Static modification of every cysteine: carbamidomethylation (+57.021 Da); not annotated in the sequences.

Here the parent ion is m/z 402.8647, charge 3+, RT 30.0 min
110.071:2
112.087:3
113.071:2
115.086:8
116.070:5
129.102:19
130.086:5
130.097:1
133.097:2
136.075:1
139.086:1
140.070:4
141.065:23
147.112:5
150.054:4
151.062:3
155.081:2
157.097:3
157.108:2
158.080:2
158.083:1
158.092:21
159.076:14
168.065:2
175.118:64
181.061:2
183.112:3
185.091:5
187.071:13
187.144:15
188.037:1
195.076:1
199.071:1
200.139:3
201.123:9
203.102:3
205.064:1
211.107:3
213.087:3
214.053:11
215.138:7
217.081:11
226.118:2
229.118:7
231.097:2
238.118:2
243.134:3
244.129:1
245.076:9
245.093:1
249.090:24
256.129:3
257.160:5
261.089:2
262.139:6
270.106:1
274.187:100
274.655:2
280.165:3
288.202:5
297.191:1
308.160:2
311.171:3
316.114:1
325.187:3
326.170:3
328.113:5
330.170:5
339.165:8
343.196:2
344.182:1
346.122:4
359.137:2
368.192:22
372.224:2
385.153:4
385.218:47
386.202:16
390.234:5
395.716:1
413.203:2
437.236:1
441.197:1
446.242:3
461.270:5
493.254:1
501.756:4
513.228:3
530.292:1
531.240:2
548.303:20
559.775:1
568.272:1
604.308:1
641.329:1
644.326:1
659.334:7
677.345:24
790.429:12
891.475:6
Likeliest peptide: ADETLESAKDK
Confidence: 99%
Modifications: none; Formula: C49H83N13O22; Explained intensity: 25%; Bonds covered: 10 of 10; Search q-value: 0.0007; Precursor neutral mass: 1205.572 Da
Peak identities: y1-H2O = 129.102, y1-NH3 = 130.086, y1 = 147.112, a2 = 159.076, b2 = 187.071, y2-H2O = 244.129, y2 = 262.139, y5²⁺ = 274.655, b3 = 316.114, int(ETL-H2O) = 326.170, int(DET-H2O) = 328.113, y6-H2O²⁺ = 330.170, int(ETL) = 344.182, int(DET) = 346.122, y3-H2O = 372.224, y3 = 390.234, y7²⁺ = 395.716, y8-H2O²⁺ = 437.236, y8²⁺ = 446.242, y4 = 461.270, y9-H2O²⁺ = 501.756, y5-H2O = 530.292, y5 = 548.303, y10²⁺ = 568.272, y6-H2O = 659.334, y6 = 677.345, y7 = 790.429, y8 = 891.475

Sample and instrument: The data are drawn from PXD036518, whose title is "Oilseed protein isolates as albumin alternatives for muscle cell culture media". Recorded for this sample: organism: Brassica napus; material: rapeseed protein isolate; extract: alkaline extraction, acid precipitation, soluble at pH 7.2, ultrafiltration 3 kDa. The peptides come from proteins digested with trypsin. Setup: Orbitrap Exploris 480, HCD.